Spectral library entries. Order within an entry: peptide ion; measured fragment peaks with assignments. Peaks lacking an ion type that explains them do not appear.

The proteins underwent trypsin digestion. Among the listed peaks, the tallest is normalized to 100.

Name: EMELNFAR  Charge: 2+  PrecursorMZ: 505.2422
  104.053/9.2 = immonium M
  120.081/61.8 = immonium F
  175.119/37.9 = y1
  246.156/19.4 = y2
  372.122/12.9 = b3-H2O
  393.226/28.8 = y3
  490.241/18.1 = y4-NH3
  507.268/83.9 = y4
  620.352/69.2 = y5
  731.381/25.3 = y6-H2O
  749.394/100.0 = y6
  880.439/10.8 = y7
Probability correct: 0.99

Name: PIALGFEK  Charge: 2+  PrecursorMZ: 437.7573
  102.055/11.1 = immonium E
  120.080/58.6 = immonium F
  147.113/26.3 = y1
  177.102/8.2 = GF-CO internal
  183.149/100.0 = a2
  205.097/7.0 = GF internal
  211.141/27.9 = b2
  242.150/8.4 = ALG internal
  258.141/16.0 = y2-H2O
  276.154/16.8 = y2
  282.180/11.2 = b3
  389.217/6.5 = ALGF internal
  423.227/9.8 = y3
  480.246/24.1 = y4
  575.317/23.7 = y5-H2O
  593.331/21.0 = y5
  664.366/93.8 = y6
  777.451/42.8 = y7
Probability correct: 0.99

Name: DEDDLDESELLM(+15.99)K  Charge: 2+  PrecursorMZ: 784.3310
  129.102/100.0 = y1-H2O
  147.111/15.2 = y1
  217.086/23.0 = a2
  245.079/23.8 = b2
  294.151/12.4 = y2
  360.104/9.0 = b3
  407.232/5.2 = y3
  475.133/12.9 = b4
  736.390/10.2 = y6
  865.432/9.4 = y7
  916.459/14.5 = y8-CH4SO
  980.465/17.4 = y8
  1029.555/4.1 = y9-CH4SO
  1323.619/4.9 = y11
Probability correct: 0.90

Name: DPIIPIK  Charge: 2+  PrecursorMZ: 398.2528
  129.102/100.0 = y1-H2O
  147.113/54.1 = y1
  213.087/22.0 = b2
  260.195/13.5 = y2
  357.250/86.3 = y3
  470.333/31.3 = y4
  680.475/40.7 = y6
Probability correct: 0.99

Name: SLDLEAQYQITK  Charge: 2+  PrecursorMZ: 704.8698
  129.101/100.0 = y1-H2O
  136.075/10.6 = immonium Y
  201.122/21.7 = b2
  248.161/4.7 = y2
  316.151/18.9 = b3
  652.369/6.0 = y5
  851.466/17.6 = y7
  980.504/12.5 = y8
  1208.604/10.4 = y10
  1262.609/6.7 = b11
Probability correct: 0.99